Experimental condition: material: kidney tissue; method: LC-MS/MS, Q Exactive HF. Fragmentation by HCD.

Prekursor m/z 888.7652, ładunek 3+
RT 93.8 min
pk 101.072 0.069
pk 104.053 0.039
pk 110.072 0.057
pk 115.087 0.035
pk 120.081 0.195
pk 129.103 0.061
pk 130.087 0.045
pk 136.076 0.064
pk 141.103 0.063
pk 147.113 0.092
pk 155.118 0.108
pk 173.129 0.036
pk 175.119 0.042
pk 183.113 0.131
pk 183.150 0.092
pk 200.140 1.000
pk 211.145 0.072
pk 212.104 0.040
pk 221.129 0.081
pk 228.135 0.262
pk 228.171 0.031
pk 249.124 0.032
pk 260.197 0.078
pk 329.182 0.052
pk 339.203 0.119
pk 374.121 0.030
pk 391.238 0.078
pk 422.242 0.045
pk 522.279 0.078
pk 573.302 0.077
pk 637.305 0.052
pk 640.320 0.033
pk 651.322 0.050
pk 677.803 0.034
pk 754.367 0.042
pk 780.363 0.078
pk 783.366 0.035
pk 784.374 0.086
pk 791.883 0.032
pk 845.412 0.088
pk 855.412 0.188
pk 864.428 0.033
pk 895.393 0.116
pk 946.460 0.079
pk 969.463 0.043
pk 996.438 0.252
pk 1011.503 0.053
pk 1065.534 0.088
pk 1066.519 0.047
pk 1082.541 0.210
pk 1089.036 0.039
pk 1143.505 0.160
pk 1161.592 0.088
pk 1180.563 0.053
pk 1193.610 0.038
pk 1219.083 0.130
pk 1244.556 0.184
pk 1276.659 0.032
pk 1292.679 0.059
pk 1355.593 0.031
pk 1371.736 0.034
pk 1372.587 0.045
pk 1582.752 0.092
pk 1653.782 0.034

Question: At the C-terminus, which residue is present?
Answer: Lysine, symbol K.

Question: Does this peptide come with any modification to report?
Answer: No modification to report.

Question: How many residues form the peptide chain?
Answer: Length: 23 residues.

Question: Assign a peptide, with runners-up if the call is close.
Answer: NITNNGIHFAPLQTFTDEEMMIK
Chance of being right: 99%

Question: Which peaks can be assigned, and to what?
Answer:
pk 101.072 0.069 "imm Q"
pk 104.053 0.039 "imm M"
pk 110.072 0.057 "imm H"
pk 115.087 0.035 "unassigned"
pk 120.081 0.195 "imm F"
pk 129.103 0.061 "y1-18"
pk 130.087 0.045 "y1-17"
pk 136.076 0.064 "unassigned"
pk 141.103 0.063 "unassigned"
pk 147.113 0.092 "y1"
pk 155.118 0.108 "unassigned"
pk 173.129 0.036 "unassigned"
pk 175.119 0.042 "unassigned"
pk 183.113 0.131 "unassigned"
pk 183.150 0.092 "internal PL-28"
pk 200.140 1.000 "a2"
pk 211.145 0.072 "internal PL"
pk 212.104 0.040 "unassigned"
pk 221.129 0.081 "internal TF-28"
pk 228.135 0.262 "b2"
pk 228.171 0.031 "unassigned"
pk 249.124 0.032 "internal TF"
pk 260.197 0.078 "y2"
pk 329.182 0.052 "b3"
pk 339.203 0.119 "internal PLQ"
pk 374.121 0.030 "internal DEE"
pk 391.238 0.078 "y3"
pk 422.242 0.045 "unassigned"
pk 522.279 0.078 "y4"
pk 573.302 0.077 "unassigned"
pk 637.305 0.052 "unassigned"
pk 640.320 0.033 "unassigned"
pk 651.322 0.050 "y5"
pk 677.803 0.034 "y11-18^2+"
pk 754.367 0.042 "unassigned"
pk 780.363 0.078 "y6"
pk 783.366 0.035 "y13-17^2+"
pk 784.374 0.086 "unassigned"
pk 791.883 0.032 "y13^2+"
pk 845.412 0.088 "unassigned"
pk 855.412 0.188 "unassigned"
pk 864.428 0.033 "b8"
pk 895.393 0.116 "y7"
pk 946.460 0.079 "unassigned"
pk 969.463 0.043 "y16^2+"
pk 996.438 0.252 "y8"
pk 1011.503 0.053 "b9"
pk 1065.534 0.088 "unassigned"
pk 1066.519 0.047 "unassigned"
pk 1082.541 0.210 "b10"
pk 1089.036 0.039 "unassigned"
pk 1143.505 0.160 "y9"
pk 1161.592 0.088 "b11-18"
pk 1180.563 0.053 "unassigned"
pk 1193.610 0.038 "unassigned"
pk 1219.083 0.130 "y21^2+"
pk 1244.556 0.184 "y10"
pk 1276.659 0.032 "unassigned"
pk 1292.679 0.059 "b12"
pk 1355.593 0.031 "y11-17"
pk 1371.736 0.034 "unassigned"
pk 1372.587 0.045 "unassigned"
pk 1582.752 0.092 "y13"
pk 1653.782 0.034 "y14"

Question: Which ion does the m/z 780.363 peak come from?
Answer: m/z 780.363 is labelled y6, which refers to the last 6 residues (EEMMIK), charge 1+.

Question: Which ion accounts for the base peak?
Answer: The signal at m/z 200.140 is annotated a2: the first 2 residues (NI), charge 1+, minus CO.